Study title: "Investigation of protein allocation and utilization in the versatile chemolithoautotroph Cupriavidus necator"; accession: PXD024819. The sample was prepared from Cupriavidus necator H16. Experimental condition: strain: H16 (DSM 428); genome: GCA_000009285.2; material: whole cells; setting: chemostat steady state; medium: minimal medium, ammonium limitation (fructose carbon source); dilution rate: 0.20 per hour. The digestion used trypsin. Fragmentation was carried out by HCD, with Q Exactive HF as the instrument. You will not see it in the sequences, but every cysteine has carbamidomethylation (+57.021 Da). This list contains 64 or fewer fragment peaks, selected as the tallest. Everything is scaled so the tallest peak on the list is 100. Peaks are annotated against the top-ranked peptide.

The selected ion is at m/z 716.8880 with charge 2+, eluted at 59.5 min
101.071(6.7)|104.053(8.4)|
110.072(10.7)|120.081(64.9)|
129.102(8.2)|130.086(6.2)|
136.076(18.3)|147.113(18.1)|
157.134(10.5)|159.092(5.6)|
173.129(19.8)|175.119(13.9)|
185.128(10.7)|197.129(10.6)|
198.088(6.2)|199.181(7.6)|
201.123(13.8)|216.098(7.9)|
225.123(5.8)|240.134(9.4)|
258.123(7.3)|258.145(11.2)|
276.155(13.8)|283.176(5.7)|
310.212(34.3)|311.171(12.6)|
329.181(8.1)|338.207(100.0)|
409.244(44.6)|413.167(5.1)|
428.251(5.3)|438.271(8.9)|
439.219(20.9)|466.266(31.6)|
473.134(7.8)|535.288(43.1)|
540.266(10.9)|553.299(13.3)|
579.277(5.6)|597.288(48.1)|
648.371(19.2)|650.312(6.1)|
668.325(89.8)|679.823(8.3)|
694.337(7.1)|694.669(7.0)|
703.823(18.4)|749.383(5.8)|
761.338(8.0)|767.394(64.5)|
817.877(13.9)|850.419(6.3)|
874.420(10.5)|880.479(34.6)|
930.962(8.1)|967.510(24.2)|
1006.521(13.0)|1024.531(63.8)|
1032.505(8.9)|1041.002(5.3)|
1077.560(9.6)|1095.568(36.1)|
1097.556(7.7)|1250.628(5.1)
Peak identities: y1 at 147.113, y2 at 276.155, y3 at 439.219, y4 at 540.266, y5 at 597.288, y6 at 668.325, y7 at 767.394, y8 at 880.479, y9 at 967.510, y10 at 1024.531, y11 at 1095.568, b2 at 225.123, b3 at 338.207, b4 at 409.244, b5 at 466.266, b6 at 553.299, y1-H2O at 129.102, y1-NH3 at 130.086, y2-H2O at 258.145, y5-H2O at 579.277, y6-H2O at 650.312, y7-H2O at 749.383, y10-H2O at 1006.521, y11-H2O at 1077.560, b6-H2O at 535.288, b7-H2O at 648.371, a2 at 197.129, a3 at 310.212, a5 at 438.271, IA-CO internal at 157.134, SL-CO internal at 173.129, IA internal at 185.128, AGS-H2O internal at 198.088, SL internal at 201.123, AGS internal at 216.098, IAGS internal at 329.181, immonium Q at 101.071, immonium Y at 136.076
Leading candidate: (pyro)-QLIAGSLVAGTYEK 99%
Molecular formula: C65H105N15O21 | Share of listed intensity explained: 76% | Cleavages seen: 12 of 13 | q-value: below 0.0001 | Protein's organism: Cupriavidus necator